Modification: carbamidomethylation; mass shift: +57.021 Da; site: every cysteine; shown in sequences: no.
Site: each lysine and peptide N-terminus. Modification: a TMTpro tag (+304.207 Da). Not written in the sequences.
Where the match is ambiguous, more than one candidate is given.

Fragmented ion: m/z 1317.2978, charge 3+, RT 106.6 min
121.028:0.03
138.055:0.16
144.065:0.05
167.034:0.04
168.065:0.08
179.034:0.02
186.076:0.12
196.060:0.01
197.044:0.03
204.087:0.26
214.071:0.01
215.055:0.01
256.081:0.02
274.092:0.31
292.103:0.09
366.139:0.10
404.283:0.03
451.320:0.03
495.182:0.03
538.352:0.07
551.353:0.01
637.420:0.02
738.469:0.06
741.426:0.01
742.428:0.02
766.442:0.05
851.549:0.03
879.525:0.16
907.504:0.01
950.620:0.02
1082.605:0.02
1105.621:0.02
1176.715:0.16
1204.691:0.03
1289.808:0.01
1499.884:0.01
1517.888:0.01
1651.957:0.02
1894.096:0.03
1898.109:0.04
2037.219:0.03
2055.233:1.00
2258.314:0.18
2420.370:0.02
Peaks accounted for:
mz,ion
2055.233,Y0
274.092,oxonium NeuAc-H2O
204.087,oxonium HexNAc
2258.314,Y1
1176.715,y8
138.055,oxonium HexNAc fragment
879.525,b5
186.076,oxonium HexNAc-H2O
366.139,oxonium HexHexNAc
292.103,oxonium NeuAc
168.065,oxonium HexNAc-2H2O
538.352,y2
738.469,y4
766.442,b4
144.065,oxonium HexNAc fragment
451.320,y1
851.549,y5
404.283,b1
1204.691,b8
637.420,y3
1105.621,b7
950.620,y6
1651.957,y12
1499.884,b11-H2O
551.353,b2
1289.808,y9
1517.888,b11
Likeliest peptide: VFSQIPEVITVSK and O-linked sugar of composition HexNAc2Hex2NeuAc4 (+1894.646 Da), position not fixed by the fragments, probability 90%
Precursor neutral mass: 3948.872 Da

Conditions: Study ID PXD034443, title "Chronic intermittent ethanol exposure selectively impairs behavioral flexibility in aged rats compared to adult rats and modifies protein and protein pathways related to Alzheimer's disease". The sample was obtained from Rattus norvegicus. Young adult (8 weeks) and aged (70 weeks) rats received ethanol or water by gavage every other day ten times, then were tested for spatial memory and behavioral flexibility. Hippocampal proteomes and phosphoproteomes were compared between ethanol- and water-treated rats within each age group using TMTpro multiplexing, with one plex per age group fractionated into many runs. Conditions of this sample: material: hippocampus; time: aged (70 weeks old at start); tmt mix: ethanol gavage and water gavage rats; fraction: 18. The peptides come from proteins digested with trypsin. The measurements were made on Q Exactive HF.